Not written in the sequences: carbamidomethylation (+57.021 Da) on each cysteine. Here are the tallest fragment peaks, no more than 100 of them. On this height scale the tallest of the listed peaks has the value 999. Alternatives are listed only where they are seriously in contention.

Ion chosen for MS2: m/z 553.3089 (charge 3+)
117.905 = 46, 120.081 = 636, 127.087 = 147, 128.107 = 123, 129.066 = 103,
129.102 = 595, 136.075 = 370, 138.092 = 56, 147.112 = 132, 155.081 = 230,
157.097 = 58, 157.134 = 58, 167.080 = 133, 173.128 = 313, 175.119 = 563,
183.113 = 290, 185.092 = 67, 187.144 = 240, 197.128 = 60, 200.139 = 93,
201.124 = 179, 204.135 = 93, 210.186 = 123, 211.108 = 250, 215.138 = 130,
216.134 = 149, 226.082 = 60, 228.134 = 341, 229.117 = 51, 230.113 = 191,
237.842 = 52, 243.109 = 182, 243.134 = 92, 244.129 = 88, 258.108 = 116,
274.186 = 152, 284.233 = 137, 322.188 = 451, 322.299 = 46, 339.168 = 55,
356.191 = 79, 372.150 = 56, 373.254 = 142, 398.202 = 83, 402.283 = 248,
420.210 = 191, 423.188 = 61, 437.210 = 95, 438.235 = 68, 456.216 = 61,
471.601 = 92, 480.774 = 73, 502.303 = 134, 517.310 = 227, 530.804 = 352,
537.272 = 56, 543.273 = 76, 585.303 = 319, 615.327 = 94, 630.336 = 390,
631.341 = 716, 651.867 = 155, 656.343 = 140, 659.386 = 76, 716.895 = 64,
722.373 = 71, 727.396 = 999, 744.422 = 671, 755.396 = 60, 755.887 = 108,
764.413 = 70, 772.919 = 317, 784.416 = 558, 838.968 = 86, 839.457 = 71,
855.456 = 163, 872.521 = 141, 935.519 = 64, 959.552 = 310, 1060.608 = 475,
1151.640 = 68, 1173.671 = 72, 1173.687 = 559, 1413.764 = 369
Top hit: LNQEITSKIEEVVR 0.99
Calculated monoisotopic mass: 1656.9046 Da
Share of listed intensity explained: 51%
Precursor neutral mass: 1656.905 Da
Explained peaks:
ion	m/z
y6-17	727.396
y5	631.341
y6	744.422
y1	175.119
y10	1173.687
y9	1060.608
y12-17	1413.764
y9^2+	530.804
b2	228.134
y13^2+	772.919
y8	959.552
b2-17	211.108
internal IT-28	187.144
internal QE-28	230.113
internal NQ	243.109
internal EV-28	201.124
y11^2+	651.867
y2	274.186
internal SK	216.134
y3	373.254
y7	872.521
y4	502.303
internal IT	215.138
internal QE	258.108
a2	200.139
internal EI	243.134
b3	356.191
y13-17^2+	764.413
internal IT-18	197.128
internal NQE	372.150
b3-17	339.168
internal EV	229.117

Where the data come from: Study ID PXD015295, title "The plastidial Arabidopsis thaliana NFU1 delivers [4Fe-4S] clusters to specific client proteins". The sample was prepared from Arabidopsis thaliana. The sample: material: seedlings; time: 14 days; extract: anti-GFP co-immunoprecipitate. The proteins had been digested by trypsin. Instrument used: Q Exactive. Multiply charged fragments may be listed at their singly charged m/z, since the data were charge-deconvoluted.